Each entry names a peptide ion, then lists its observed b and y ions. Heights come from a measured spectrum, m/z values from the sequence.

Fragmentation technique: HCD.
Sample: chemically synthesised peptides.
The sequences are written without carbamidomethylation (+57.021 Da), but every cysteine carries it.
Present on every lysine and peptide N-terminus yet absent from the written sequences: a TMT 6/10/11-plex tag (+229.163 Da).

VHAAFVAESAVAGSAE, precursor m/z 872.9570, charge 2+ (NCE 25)
148.060  4% y1
219.098  7% y2
306.130  4% y3
363.151  7% y4
434.188  24% y5
466.298  2% b2
527.798  38% b8++
533.257  11% y6
537.335  4% b3
571.314  47% b9++
604.294  4% y7
606.832  71% b10++
608.372  5% b4
656.367  100% b11++
691.326  2% y8
691.885  64% b12++
720.396  36% b13++
763.912  16% b14++
799.430  5% b15++
854.509  16% b6
925.546  7% b7
1054.588  9% b8
1141.620  5% b9
1212.657  9% b10
1311.726  16% b11
1382.763  4% b12

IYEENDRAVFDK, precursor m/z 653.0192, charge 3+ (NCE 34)
319.689  3% y3++
343.254  46% b1
369.223  1% y4++
376.276  100% y1
482.793  89% y6++
491.303  30% y2
506.318  17% b2
540.306  5% y7++
575.291  34% b7++
597.327  34% y8++
610.809  5% b8++
635.360  27% b3
638.371  55% y3
660.343  6% b9++
661.849  25% y9++
726.370  6% y10++
733.878  3% b10++
737.440  15% y4
764.403  15% b4
791.391  47% b11++
807.902  28% y11++
878.446  6% b5
964.578  1% y6
993.473  18% b6

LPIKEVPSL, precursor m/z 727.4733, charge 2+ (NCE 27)
316.187  20% y3
343.254  42% b1
415.255  1% y4
455.828  3% b4++
520.349  12% b5++
553.391  1% b3
556.350  6% y8++
569.884  100% b6++
618.410  4% b7++
661.926  7% b8++
1111.692  10% y8
1138.760  4% b6

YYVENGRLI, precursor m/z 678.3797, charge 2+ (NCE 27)
245.186  17% y2
393.234  30% b1
458.309  8% y4
556.297  100% b2
572.352  41% y5
612.832  35% b8++
655.365  31% b3
701.394  10% y6
784.408  39% b4
800.462  13% y7
963.526  33% y8

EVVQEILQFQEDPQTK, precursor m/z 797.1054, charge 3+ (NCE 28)
351.721  41% y4++
359.213  1% b1
376.276  13% y1
409.234  4% y5++
458.281  5% b2
477.323  19% y2
537.785  3% y7++
557.350  11% b3
605.382  6% y3
611.319  7% y8++
675.349  3% y9++
685.408  13% b4
702.435  100% y4
814.451  51% b5
817.462  37% y5
927.535  52% b6
946.504  26% y6
1040.619  34% b7
1074.563  15% y7
1168.677  27% b8
1221.631  13% y8
1315.746  8% b9
1349.690  4% y9
1443.804  2% b10
1462.774  1% y10
1572.847  1% b11
1687.874  5% b12

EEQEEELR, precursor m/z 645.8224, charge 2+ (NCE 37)
175.119  63% y1
288.203  100% y2
359.213  22% b1
417.246  20% y3
488.255  25% b2
546.288  19% y4
616.314  27% b3
675.331  5% y5
745.357  42% b4
803.389  16% y6
874.399  54% b5
932.432  21% y7
1003.442  86% b6
1116.526  20% b7

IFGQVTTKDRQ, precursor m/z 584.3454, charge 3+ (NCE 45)
147.076  18% y1
303.178  100% y2
343.254  82% b1
418.204  12% y3
438.759  9% y5++
490.323  47% b2
547.344  57% b3
631.357  7% y9++
675.403  91% b4
704.891  18% y10++
724.929  16% b9++
774.471  21% b5
775.462  15% y4
875.519  5% b6
876.510  9% y5
977.558  20% y6
1076.626  7% y7
1261.706  8% y9

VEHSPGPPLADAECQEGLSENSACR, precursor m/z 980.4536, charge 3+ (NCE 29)
175.119  12% y1
298.174  7% b3++
329.239  9% b1
335.150  7% y2
341.690  21% b4++
390.216  2% b5++
406.187  7% y3
418.727  45% b6++
458.281  25% b2
467.253  23% b7++
493.219  12% y4
515.780  22% b8++
572.322  27% b9++
595.340  42% b3
607.262  22% y5
607.840  22% b10++
665.354  55% b11++
682.372  100% b4
700.872  25% b12++
736.304  15% y6
765.393  28% b13++
779.425  4% b5
823.336  54% y7
836.446  46% b6
845.409  7% b14++
909.438  7% b15++
933.499  4% b7
936.420  13% y8
973.959  8% b16++
993.442  72% y9
1002.470  9% b17++
1052.457  13% y19++
1059.012  2% b18++
1122.484  37% y10
1129.494  5% y21++
1143.636  7% b9
1214.673  6% b10
1250.543  20% y11
1329.700  11% b11
1400.737  5% b12
1410.574  27% y12
1529.780  6% b13
1539.616  13% y13
1610.653  14% y14
1725.680  11% y15
1796.717  7% y16
1909.802  1% y17

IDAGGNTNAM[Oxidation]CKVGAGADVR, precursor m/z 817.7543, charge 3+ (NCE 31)
175.119  8% y1
274.187  100% y2
343.254  5% b1
458.281  15% b2
529.318  3% b3
645.331  5% y7
757.404  8% b6
854.432  3% b12++
903.966  3% b13++
997.491  5% y18++
1055.004  3% y19++
1089.538  41% b18++
1139.072  3% b19++

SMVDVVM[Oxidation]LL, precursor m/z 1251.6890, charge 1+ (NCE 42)
317.202  27% b1
448.243  23% b2
547.311  11% b3
590.358  6% y5
662.338  100% b4
761.406  16% b5
860.475  7% b6

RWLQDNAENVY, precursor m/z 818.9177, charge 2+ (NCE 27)
281.150  3% y2
386.271  2% b1
464.764  18% b5++
521.785  4% b6++
557.304  5% b7++
621.825  25% b8++
678.847  100% b9++
685.435  3% b3
709.315  1% y6
728.381  56% b10++
813.493  4% b4
928.520  13% b5
1042.563  3% b6
1113.600  3% b7
1242.643  10% b8
1356.686  12% b9
1455.754  2% b10